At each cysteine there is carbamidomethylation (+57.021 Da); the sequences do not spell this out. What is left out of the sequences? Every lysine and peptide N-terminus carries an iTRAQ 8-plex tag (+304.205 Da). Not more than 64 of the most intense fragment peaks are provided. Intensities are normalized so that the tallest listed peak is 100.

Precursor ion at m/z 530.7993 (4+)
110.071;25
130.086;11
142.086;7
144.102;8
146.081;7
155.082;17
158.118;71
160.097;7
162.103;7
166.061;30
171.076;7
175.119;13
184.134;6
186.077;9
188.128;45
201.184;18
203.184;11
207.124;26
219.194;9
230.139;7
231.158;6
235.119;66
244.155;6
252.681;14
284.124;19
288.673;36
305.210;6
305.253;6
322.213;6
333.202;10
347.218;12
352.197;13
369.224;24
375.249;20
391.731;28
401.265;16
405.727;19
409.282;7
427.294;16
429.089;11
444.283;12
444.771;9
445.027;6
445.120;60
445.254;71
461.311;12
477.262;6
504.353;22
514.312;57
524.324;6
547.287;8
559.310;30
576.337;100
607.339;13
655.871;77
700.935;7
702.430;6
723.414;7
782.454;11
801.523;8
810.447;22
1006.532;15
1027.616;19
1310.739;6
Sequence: RDPHPGEPEKPPR [0.99]
Elemental formula: C79[13C]14H150N28[15N]2O26
Monoisotopic mass: 2119.1748 Da
Cleavages seen: 8 of 12
Precursor neutral mass: 2119.168 Da
Annotation:
175.119 → y1
369.224 → y3
801.523 → y4
401.265 → y4(2+)
1027.616 → y6
514.312 → y6(2+)
607.339 → y8(2+)
1310.739 → y9
655.871 → y9(2+)
461.311 → b1
231.158 → b1(2+)
576.337 → b2
288.673 → b2(2+)
810.447 → b4
405.727 → b4(2+)
547.287 → b7(2+)
352.197 → y3-NH3
559.310 → b2-NH3
445.254 → b5-H2O(2+)
782.454 → a4
155.082 → int PG
207.124 → int PH-CO
235.119 → int PH
284.124 → int PGE
110.071 → H immonium
305.210 → intact tag

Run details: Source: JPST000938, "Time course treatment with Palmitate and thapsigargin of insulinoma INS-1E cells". The biological material was derived from Rattus rattus. The sample: material: INS-1E insulinoma cells; strain: INS-1E. Enzyme: trypsin. Fragmentation: HCD; instrument: LTQ Orbitrap Velos.